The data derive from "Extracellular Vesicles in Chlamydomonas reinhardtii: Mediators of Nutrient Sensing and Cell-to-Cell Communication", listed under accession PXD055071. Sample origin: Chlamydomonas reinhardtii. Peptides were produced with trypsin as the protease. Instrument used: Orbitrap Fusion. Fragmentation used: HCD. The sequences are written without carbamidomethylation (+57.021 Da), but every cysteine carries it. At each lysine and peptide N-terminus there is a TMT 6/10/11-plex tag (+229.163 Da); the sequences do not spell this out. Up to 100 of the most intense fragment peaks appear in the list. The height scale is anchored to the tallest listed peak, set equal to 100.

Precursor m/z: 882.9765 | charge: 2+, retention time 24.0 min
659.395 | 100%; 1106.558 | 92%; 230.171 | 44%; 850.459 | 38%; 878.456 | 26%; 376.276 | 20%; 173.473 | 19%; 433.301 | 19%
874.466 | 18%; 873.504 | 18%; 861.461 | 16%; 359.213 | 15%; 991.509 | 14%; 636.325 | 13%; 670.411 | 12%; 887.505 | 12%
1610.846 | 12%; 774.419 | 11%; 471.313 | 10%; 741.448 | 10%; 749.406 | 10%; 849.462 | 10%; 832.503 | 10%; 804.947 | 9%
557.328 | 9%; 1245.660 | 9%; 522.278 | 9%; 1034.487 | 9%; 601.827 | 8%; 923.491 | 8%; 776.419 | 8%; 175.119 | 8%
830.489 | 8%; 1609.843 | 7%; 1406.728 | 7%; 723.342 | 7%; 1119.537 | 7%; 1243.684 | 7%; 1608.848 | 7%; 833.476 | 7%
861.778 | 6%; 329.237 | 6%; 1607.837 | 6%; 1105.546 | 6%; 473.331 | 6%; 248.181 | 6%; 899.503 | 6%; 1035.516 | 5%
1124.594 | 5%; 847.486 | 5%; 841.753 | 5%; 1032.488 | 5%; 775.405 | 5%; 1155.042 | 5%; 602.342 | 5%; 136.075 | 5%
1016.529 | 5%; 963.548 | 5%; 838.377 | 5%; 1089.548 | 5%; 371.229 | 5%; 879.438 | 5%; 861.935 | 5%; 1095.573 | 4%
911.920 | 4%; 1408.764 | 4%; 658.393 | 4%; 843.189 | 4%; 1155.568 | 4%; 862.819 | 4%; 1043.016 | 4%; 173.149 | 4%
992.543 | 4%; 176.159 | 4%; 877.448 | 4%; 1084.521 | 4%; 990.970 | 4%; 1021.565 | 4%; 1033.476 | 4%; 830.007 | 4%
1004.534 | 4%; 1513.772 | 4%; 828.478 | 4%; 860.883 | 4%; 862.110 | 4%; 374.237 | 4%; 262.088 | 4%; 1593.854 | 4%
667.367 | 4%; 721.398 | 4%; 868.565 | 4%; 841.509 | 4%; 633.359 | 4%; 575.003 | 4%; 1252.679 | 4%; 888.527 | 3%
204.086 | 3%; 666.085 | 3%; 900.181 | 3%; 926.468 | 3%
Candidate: EYNLELDPEGK (high)
Precursor error: +2.1 ppm
Source protein: Uncharacterized protein (CHLRE_03g143967v5, A8J383)
Protein positions: 60-70
Protein's organism: Chlamydomonas reinhardtii
Order taken from the database: P8-E9
Peaks accounted for: Imm-Y (136.075) | cleaved tag (230.171) | b1 (359.213) | y1 (376.276) | y2 (433.301) | b2 (522.278) | b3 (636.325) | y4 (659.395) | b4 (749.406) | y5 (774.419) | prec-NH3^2 (874.466) | b5 (878.456) | y6 (887.505) | b7-NH3 (1089.548) | b7 (1106.558) | y9 (1243.684) | y10 (1406.728)